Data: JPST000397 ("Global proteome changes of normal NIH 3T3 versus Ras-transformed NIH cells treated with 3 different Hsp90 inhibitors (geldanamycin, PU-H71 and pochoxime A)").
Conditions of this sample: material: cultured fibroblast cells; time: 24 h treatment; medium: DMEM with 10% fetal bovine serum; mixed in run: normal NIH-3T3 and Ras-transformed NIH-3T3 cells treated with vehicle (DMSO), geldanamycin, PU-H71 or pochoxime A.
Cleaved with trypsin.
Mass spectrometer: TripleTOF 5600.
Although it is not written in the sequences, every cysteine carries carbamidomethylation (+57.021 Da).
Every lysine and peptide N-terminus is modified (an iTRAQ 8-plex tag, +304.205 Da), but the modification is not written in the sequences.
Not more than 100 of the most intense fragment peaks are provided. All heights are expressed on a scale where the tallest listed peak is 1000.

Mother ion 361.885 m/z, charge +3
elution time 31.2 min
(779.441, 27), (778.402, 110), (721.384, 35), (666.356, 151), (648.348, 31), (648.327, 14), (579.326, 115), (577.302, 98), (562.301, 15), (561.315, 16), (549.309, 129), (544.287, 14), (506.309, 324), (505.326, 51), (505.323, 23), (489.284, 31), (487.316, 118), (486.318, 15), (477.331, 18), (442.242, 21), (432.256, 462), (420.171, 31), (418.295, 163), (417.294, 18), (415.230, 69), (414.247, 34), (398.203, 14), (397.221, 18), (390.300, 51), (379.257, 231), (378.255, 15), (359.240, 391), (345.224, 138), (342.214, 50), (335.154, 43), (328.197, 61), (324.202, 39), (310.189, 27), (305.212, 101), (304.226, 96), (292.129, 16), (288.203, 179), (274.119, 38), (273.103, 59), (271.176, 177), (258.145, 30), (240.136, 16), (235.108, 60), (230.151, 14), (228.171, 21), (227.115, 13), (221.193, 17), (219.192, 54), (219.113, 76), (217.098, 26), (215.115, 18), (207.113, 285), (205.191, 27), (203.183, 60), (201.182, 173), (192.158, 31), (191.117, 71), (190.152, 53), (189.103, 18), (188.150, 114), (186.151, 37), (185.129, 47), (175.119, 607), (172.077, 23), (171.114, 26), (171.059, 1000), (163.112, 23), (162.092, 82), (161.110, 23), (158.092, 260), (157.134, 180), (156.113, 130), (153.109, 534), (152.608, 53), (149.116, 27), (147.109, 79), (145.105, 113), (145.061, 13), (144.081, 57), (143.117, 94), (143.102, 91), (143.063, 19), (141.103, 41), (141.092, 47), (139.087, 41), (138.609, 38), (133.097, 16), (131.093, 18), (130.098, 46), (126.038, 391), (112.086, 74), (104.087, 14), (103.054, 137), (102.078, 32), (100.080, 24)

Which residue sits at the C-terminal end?
R, arginine.

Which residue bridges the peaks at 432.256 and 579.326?
gap=147.070; residue=phenylalanine (F); residue mass=147.068

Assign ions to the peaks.
175.119 [y1] | 288.203 [y2] | 345.224 [y3] | 432.256 [y4] | 579.326 [y5] | 666.356 [y6] | 418.295 [b1] | 505.326 [b2] | 158.092 [y1-NH3] | 271.176 [y2-NH3] | 328.197 [y3-NH3] | 414.247 [y4-H2O] | 415.230 [y4-NH3] | 561.315 [y5-H2O] | 562.301 [y5-NH3] | 648.348 [y6-H2O] | 487.316 [b2-H2O] | 390.300 [a1] | 477.331 [a2] | 240.136 [SGL-H2O internal] | 258.145 [SGL internal] | 274.119 [FSG-H2O internal] | 292.129 [FSG internal] | 112.086 [imm. R-NH3] | 305.212 [cleaved tag]

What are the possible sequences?
LSFSGLR
Confidence in the match: 0.99
Alternative assignments: none found

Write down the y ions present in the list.
y1, y2, y3, y4, y5 and y6.